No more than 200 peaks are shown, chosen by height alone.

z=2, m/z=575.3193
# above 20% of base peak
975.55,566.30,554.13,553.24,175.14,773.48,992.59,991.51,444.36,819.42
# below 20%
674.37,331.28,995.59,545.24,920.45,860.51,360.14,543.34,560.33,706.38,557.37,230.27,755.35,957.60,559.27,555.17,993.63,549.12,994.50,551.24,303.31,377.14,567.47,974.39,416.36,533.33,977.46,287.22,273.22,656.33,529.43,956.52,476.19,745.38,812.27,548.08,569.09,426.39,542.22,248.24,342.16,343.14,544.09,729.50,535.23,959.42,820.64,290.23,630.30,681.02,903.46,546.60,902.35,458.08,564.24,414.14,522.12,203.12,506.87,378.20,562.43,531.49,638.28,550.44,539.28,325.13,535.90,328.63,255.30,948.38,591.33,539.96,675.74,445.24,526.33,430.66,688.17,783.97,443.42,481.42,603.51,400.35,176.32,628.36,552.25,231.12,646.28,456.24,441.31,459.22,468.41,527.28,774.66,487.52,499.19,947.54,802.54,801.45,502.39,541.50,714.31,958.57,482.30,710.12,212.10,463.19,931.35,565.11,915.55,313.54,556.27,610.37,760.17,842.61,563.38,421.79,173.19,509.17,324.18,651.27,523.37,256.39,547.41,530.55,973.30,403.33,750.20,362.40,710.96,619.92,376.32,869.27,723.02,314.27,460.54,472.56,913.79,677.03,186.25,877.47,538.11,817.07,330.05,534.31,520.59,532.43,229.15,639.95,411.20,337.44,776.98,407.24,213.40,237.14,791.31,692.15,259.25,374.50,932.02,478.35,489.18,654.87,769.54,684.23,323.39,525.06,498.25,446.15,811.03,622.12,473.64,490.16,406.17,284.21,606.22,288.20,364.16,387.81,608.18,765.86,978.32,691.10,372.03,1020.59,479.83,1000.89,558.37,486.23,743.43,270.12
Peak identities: {"175.14": "y1", "290.23": "y2", "377.14": "y3", "476.19": "y4", "706.38": "y6", "819.42": "y7", "331.28": "b1", "444.36": "b2", "674.37": "b4", "773.48": "b5", "860.51": "b6", "975.55": "b7", "273.22": "y2-NH3", "360.14": "y3-NH3", "559.27": "y5-H2O", "560.33": "y5-NH3", "426.39": "b2-H2O", "656.33": "b4-H2O", "957.60": "b7-H2O", "303.31": "a1", "416.36": "a2", "545.24": "a3", "566.30": "prec-H2O++", "445.24": "b2 iso1", "774.66": "b5 iso1", "958.57": "b7-H2O iso1"}
Peptide call: [TMT6plex]-TLETVSDR
Match probability: 99%
Other contenders: none
Chemical formula: C45[13C]4H85N12[15N]O18; Explained intensity: 48%; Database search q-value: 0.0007; Precursor neutral mass: 1148.624 Da

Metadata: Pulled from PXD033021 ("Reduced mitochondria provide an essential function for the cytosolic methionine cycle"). Sample source (organism): Paratrimastix pyriformis. Conditions of this sample: material: cells; tmt channels: differential centrifugation subcellular fractions (LOPIT). Enzyme: trypsin. MS instrument: Orbitrap Fusion | fragmentation: CID. Fragment tolerance: 0.5 m/z.